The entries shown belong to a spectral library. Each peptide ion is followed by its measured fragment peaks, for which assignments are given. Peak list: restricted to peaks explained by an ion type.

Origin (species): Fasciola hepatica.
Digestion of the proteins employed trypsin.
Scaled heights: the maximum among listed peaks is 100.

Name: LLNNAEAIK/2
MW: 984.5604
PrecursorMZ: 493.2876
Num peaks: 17
129.1014 4 y1-18
147.1140 4 y1
199.1799 39 a2
227.1770 20 b2
260.1942 4 y2
300.1322 3 internal NNA
331.2377 6 y3
341.2177 7 b3
460.2809 3 y4
484.7827 4 p-17^2
531.3092 10 y5
645.3562 15 y6
742.3854 9 y7-17
759.4077 100 y7
839.4688 10 b8
855.4556 7 y8-17
872.4831 39 y8
Assignment confidence: secure, 99%

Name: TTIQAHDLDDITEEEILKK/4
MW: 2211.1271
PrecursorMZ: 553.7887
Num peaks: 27
129.1028 6 y1-18
130.0859 14 y1-17
175.1106 12 a2
185.0934 6 b2-18
203.1057 15 b2
242.1510 6 internal IQ
259.0938 6 internal EE
275.2112 7 y2
388.2958 7 y3
501.3764 9 y4
590.2991 5 y15^3
630.4075 13 y5
704.3762 8 y18^3
741.4478 5 y6-18
759.4563 14 y6
888.4993 22 y7
989.5557 14 y8
1092.5065 7 b10-18
1110.5022 11 b10
1560.7988 5 y13
1697.8499 11 y14
1768.8904 15 y15
1879.9253 13 y16-17
1896.9452 13 y16
2010.0234 100 y17
2111.0498 24 y18
2212.1394 51 p
Assignment confidence: secure, 99%

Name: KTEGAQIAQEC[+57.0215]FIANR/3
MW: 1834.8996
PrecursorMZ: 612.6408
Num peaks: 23
175.1171 8 y1
289.1643 12 y2
343.1718 9 y3-17
360.1934 69 y3
400.2222 11 b8^2
455.2201 14 y7^2
473.2751 47 y4
487.2559 19 b5
510.2337 16 y8-18^2
598.2713 12 b6-17
615.3015 77 b6
620.3602 63 y5
728.3990 46 b7
763.3421 14 y6-17
780.3734 100 y6
799.4369 38 b8
909.4177 71 y7
927.5000 41 b9
1020.4438 16 y8-17
1037.5001 28 y8
1056.5487 14 b10
1108.5204 52 y9
1363.6311 22 b12
Assignment confidence: secure, 99%

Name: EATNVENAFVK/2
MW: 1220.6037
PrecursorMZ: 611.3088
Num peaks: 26
147.1126 10 y1
173.0931 7 a2
183.0748 7 b2-18
201.0849 8 b2
216.0961 9 internal TN
246.1784 11 y2
284.1231 10 b3-18
302.1360 5 b3
393.2498 11 y3
398.1655 17 b4-18
462.2001 6 internal ENAF
464.2935 13 y4
497.2354 30 b5-18
515.2551 10 b5
578.3262 30 y5
626.2830 6 b6-18
689.3630 15 y6-18
707.3838 100 y6
740.3156 5 b7-18
806.4504 44 y7
811.3670 10 b8-18
903.4508 10 y8-17
920.4861 42 y8
958.4290 7 b9-18
1021.5310 16 y9
1058.4918 5 b10-17
Assignment confidence: secure, 99%

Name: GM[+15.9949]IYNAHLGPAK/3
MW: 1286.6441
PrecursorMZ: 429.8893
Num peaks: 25
110.0714 2 imm H
136.0756 3 imm Y
141.0647 4 b2-64
147.1106 2 y1
205.0634 25 b2
290.1558 3 a3
315.1985 4 y3
318.1487 7 b3
323.1448 2 internal NAH
372.2239 12 y4
391.1995 3 internal IYN
408.5582 33 p-64^3
410.8807 4 y11^3
436.2295 2 internal NAHL
477.2404 2 y9-17^2
485.3099 14 y5
602.2917 5 b6-64
622.3666 7 y6
693.4051 2 y7
739.3508 4 b7-64
790.4133 3 y8-17
807.4484 9 y8
953.4948 2 y9-17
970.5149 65 y9
1083.5959 100 y10
Assignment confidence: secure, 99%

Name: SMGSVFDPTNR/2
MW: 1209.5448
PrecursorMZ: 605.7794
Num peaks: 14
191.0872 27 a2
219.0796 26 b2
258.0940 9 b3-18
276.1012 26 b3
345.1258 30 b4-18
363.1360 30 b4
444.1941 52 b5-18
462.2053 17 b5
470.2322 13 y4-17
487.7336 13 y9-18^2
596.7656 13 p-18^2
602.2784 27 y5
749.3642 100 y6
992.4835 26 y9
Assignment confidence: secure, 99%